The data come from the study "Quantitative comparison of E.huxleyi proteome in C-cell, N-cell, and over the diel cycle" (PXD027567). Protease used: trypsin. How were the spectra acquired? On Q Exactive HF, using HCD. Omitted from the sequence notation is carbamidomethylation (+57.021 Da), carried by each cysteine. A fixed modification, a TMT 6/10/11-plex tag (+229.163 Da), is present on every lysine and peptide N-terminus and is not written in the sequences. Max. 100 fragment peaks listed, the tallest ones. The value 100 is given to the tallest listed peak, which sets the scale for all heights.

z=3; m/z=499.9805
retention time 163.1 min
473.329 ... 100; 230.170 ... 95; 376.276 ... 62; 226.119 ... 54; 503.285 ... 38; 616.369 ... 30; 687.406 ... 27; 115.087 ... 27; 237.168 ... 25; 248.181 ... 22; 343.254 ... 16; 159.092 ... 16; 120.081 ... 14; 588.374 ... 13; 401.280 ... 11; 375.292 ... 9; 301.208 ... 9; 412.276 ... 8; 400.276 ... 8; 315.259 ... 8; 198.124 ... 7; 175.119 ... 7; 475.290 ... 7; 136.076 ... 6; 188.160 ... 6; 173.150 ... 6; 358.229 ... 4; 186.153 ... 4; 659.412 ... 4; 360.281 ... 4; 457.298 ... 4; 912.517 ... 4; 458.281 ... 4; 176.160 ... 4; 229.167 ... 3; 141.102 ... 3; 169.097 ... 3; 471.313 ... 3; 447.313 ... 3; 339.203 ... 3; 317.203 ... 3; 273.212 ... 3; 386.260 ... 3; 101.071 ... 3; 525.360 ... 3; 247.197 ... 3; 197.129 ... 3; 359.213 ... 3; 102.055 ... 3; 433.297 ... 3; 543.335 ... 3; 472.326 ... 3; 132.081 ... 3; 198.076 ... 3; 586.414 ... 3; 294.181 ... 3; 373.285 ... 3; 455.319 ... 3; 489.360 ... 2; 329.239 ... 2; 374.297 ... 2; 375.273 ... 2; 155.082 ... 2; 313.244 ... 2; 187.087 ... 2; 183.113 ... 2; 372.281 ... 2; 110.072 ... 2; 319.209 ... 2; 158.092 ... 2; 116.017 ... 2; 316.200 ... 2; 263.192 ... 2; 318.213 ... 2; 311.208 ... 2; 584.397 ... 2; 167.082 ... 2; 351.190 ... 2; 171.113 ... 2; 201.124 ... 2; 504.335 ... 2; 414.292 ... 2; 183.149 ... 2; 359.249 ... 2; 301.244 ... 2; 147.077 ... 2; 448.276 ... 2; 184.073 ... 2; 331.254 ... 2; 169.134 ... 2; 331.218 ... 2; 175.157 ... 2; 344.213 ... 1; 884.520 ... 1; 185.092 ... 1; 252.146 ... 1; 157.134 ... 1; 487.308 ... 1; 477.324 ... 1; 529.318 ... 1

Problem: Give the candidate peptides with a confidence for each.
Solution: LCLAPQIPK - 99%

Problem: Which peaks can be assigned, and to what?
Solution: 101.071 = Q immonium | 141.102 = int(AP-CO) | 169.097 = int(AP) | 198.124 = int(PQ-CO) | 226.119 = int(PQ) | 230.170 = cleaved tag | 237.168 = y2^2 | 315.259 = a1 | 339.203 = int(PQI) | 343.254 = b1 | 359.249 = y1-NH3 | 376.276 = y1 | 455.319 = y2-H2O | 473.329 = y2 | 475.290 = a2 | 503.285 = b2 | 586.414 = y3 | 588.374 = a3 | 616.369 = b3 | 659.412 = a4 | 687.406 = b4 | 884.520 = a6 | 912.517 = b6

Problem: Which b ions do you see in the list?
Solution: b1, b2, b3, b4 and b6.

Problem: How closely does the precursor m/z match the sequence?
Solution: The mass error is +2.8 ppm, as the calculated m/z is 499.9791.